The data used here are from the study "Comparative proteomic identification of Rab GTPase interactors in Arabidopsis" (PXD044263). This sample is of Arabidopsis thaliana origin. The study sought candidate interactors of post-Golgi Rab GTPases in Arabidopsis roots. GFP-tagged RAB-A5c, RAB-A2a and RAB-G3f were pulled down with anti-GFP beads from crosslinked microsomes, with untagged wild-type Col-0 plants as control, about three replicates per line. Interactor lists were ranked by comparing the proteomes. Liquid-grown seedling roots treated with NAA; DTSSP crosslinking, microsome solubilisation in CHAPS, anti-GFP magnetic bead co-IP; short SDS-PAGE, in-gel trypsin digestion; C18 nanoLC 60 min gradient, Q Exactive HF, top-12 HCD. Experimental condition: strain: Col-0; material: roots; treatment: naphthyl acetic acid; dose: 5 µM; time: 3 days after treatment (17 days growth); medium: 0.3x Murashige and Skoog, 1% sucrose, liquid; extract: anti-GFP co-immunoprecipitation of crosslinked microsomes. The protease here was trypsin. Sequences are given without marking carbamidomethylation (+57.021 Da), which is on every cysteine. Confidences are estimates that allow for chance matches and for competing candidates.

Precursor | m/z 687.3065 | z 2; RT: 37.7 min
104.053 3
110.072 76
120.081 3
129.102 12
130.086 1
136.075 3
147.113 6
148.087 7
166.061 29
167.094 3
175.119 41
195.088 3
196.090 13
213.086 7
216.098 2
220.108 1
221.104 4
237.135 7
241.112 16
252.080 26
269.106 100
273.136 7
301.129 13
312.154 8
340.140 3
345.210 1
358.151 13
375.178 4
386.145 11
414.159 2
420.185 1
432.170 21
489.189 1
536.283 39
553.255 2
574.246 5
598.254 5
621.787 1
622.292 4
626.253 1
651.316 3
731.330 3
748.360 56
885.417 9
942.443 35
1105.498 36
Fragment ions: 104.053: Imm-M | 110.072: Imm-H | 120.081: Imm-F | 136.075: Imm-Y | 167.094: internal GH-CO | 175.119: y1 | 195.088: internal GH | 213.086: internal PD | 241.112: a2 | 269.106: b2 | 273.136: internal HY-CO | 301.129: internal HY | 312.154: internal PDV | 358.151: internal HYG | 414.159: b3-H2O | 420.185: y3-NH3 | 432.170: b3 | 489.189: b4 | 536.283: y4 | 553.255: y9++ | 574.246: internal PDVFD | 598.254: a5 | 621.787: y10++ | 626.253: b5 | 651.316: y5 | 731.330: y6-NH3 | 748.360: y6 | 885.417: y7 | 942.443: y8 | 1105.498: y9
Call: MHYGHPDVFDR
Confidence in the match: near certain
PTMs: none; Molecular formula: C61H84N18O17S; Error: +0.1 ppm; Intensity explained: 79%; Backbone bonds with an ion: 8 of 10; Observed mass: 1372.598 Da